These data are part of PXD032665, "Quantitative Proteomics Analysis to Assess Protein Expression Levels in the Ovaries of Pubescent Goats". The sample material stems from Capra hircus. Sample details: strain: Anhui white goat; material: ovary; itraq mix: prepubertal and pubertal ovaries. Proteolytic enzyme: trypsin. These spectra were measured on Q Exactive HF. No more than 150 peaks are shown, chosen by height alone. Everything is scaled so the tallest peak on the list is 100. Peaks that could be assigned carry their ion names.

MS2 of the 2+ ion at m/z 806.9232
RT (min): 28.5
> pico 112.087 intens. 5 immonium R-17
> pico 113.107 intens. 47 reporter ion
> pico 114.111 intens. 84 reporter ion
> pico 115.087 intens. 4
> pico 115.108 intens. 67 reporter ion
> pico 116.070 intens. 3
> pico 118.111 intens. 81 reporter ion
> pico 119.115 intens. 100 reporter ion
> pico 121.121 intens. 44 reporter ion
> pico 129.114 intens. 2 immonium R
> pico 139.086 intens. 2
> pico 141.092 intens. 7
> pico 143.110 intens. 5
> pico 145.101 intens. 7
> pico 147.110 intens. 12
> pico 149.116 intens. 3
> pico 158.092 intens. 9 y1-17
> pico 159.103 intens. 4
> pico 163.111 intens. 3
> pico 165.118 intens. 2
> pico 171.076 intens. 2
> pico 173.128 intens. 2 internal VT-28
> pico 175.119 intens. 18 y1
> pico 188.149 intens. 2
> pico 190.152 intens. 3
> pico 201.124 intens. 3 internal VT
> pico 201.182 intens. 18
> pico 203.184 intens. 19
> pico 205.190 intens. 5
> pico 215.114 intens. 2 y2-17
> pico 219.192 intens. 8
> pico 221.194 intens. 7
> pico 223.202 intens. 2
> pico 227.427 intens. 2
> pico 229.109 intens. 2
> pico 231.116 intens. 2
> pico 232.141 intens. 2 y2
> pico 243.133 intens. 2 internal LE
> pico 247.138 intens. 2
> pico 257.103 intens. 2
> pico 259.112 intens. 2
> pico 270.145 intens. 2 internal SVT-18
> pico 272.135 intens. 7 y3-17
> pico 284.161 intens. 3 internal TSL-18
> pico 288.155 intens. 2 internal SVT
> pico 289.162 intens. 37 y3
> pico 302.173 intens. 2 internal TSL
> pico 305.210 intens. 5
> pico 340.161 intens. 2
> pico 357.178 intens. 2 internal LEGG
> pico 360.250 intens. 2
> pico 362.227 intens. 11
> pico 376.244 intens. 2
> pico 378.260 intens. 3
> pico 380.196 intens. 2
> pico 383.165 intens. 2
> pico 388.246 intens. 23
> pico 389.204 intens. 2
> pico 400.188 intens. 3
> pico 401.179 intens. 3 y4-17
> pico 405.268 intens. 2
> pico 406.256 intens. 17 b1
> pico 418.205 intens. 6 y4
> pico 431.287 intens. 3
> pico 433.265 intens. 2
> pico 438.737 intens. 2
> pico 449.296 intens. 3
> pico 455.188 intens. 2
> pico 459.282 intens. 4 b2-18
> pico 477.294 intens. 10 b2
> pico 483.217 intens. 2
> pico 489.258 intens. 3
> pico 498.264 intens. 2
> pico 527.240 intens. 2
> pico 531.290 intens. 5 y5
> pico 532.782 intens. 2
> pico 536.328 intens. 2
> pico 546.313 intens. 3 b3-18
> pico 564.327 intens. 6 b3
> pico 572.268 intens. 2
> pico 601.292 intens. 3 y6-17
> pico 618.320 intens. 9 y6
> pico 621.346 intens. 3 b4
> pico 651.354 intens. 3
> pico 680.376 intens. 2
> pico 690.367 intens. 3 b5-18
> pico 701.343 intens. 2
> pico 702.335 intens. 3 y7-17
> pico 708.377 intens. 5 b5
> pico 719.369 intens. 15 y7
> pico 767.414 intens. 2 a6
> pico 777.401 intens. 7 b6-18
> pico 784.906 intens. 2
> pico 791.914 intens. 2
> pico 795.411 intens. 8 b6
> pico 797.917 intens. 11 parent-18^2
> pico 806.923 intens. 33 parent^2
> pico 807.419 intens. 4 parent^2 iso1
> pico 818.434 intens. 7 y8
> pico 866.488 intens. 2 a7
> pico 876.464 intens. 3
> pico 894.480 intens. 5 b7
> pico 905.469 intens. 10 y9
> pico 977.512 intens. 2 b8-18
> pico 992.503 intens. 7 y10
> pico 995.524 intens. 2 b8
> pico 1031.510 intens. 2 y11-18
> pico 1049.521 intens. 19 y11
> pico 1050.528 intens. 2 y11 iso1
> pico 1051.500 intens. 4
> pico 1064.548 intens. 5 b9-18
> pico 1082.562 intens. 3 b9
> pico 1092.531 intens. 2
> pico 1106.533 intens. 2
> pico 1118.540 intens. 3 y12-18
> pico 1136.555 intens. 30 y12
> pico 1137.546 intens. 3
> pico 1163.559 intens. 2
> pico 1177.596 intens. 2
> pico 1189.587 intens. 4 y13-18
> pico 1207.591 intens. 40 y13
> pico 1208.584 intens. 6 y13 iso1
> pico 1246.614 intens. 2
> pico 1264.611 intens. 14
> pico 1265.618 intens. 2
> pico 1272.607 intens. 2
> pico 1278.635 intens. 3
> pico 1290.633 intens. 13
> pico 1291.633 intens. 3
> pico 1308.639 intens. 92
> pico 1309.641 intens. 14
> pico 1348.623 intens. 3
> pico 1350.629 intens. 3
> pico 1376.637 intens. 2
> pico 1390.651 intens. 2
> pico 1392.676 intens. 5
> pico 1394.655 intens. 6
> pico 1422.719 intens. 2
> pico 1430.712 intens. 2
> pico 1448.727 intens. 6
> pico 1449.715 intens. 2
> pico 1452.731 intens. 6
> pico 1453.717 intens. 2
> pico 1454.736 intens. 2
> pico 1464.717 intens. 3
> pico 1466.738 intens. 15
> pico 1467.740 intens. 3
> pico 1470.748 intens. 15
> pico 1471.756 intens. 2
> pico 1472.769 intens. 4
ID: [+304.2054]-TASGSSVTSLEGGR (prob. 0.99)
Molecular formula: C58[13C]7H113N20[15N]O26
Theoretical neutral mass: 1611.8371 Da
Error: -3.2 ppm
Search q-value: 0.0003
Observed mass: 1611.832 Da
Order not shown by the fragments: none